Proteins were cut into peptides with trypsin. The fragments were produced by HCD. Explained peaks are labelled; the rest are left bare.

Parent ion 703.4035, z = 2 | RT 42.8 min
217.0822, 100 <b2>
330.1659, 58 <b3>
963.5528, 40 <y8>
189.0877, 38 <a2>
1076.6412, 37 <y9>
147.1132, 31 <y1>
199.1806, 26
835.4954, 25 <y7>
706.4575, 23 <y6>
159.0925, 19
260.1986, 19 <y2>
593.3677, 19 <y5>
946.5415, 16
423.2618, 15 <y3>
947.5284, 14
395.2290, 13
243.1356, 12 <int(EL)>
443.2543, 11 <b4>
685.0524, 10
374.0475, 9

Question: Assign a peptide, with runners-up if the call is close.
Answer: SELLQELGLYLK
Certainty: confident

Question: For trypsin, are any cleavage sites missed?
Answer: No missed cleavages.

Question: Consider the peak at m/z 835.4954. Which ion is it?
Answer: m/z 835.4954 = y7; the last 7 residues (ELGLYLK), charge 1+.

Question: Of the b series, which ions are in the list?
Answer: b2, b3 and b4.